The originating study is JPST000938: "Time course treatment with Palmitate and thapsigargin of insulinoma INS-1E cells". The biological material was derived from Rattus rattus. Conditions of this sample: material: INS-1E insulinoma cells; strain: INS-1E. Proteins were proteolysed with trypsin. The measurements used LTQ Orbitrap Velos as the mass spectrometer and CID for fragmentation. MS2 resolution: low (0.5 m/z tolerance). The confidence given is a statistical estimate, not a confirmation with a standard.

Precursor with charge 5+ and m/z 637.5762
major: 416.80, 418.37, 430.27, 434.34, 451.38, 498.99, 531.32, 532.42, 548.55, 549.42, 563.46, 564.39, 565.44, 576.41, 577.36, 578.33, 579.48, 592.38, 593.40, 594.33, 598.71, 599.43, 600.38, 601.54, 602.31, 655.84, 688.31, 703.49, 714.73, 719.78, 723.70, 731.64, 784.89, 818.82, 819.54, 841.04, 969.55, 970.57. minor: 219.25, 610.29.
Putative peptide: [iTRAQ8plex]-LISLTDENALAGNEELTVK[iTRAQ8plex]IK[iTRAQ8plex]
Match confidence: 99%
Modifications: an iTRAQ 8-plex tag on the N-terminus, an iTRAQ 8-plex tag on K19 and an iTRAQ 8-plex tag on K21 | Chemical formula: C120[13C]21H243N34[15N]3O44 | Theoretical neutral mass: 3182.8530 Da | Precursor mass error: -2.6 ppm | Matched intensity: 50% | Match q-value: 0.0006 | From protein: Endoplasmin (Hsp90b1, Q66HD0) | Residues: 117-137 | Precursor neutral mass: 3182.845 Da
Fragment ions:
- 451.38: y1
- 564.39: y2
- 498.99: y3^2+
- 548.55: y4^2+
- 818.82: y17^3+
- 418.37: b1
- 531.32: b2
- 731.64: b4
- 416.80: b5^2+
- 688.31: b10^2+
- 723.70: b11^2+
- 714.73: b11-18^2+
- 703.49: a4 or y14^3+
- 784.89: y16^3+ or y8^2+
- 532.42: b2 13C
- 565.44: y2 13C